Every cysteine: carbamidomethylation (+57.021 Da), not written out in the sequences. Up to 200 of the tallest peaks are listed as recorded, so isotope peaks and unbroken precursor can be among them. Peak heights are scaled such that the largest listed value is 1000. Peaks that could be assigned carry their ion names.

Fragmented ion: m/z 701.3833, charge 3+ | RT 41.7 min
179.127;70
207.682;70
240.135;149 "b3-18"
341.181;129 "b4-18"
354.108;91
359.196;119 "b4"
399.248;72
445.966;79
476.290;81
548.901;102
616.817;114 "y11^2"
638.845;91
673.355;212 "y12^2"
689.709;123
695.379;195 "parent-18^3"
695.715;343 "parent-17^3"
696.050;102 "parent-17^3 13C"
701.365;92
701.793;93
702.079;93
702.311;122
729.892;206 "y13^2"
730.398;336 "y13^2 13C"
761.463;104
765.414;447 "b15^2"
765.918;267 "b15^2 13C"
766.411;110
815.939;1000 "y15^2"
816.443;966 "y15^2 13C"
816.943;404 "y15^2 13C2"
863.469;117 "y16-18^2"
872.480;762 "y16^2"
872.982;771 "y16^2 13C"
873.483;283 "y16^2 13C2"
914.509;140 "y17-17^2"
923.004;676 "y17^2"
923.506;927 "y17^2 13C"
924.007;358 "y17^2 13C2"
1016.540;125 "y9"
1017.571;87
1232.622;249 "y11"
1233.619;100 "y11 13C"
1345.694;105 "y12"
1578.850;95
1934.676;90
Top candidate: GSLTLTALLSEAEKDEIVGR - 0.90
PTMs: none
Elemental formula: C90H156N24O33
Monoisotopic mass: 2101.1267 Da
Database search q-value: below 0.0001
Termini: one end was not made by the enzyme
Order not fixed by the main ion series: G1-L3, T6-A7, S10-E11, A12-D15, E16-R20

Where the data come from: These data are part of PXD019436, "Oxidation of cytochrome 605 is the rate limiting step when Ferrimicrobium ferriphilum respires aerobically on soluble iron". The sample originates from Ferrimicrobium acidiphilum DSM 19497. Sample details: strain: DSM 19497; material: cells. Proteins were subjected to digestion with trypsin. Run on Orbitrap Fusion, fragmented with HCD.